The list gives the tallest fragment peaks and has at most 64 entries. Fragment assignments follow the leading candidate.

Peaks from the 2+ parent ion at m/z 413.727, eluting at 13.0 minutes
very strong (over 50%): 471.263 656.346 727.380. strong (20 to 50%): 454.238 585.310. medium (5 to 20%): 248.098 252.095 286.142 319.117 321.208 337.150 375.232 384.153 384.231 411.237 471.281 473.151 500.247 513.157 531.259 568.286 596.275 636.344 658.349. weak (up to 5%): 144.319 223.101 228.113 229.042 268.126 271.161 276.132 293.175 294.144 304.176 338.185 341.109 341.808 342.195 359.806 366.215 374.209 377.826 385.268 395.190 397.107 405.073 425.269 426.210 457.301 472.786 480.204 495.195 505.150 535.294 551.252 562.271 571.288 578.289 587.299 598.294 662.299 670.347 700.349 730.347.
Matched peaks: y3 = 374.209, y4 = 471.263, y5 = 585.310, y6 = 656.346, y7 = 727.380, y4-NH3 = 454.238, y5-NH3 = 568.286, b4-H2O = 338.185
Assignment: VAANPAQR
Confidence in the match: 99%
Elemental formula: C34H59N13O11 | Explained intensity: 53% | Cleavages seen: 5 of 7 | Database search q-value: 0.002 | Peptide ends: one end was not made by the enzyme

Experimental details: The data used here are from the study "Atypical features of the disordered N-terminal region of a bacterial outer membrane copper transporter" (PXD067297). The sample derives from Caulobacter vibrioides NA1000. Experimental condition: strain: NA1000; medium: PYE. Digestion of the proteins employed trypsin. Data were collected on timsTOF Pro.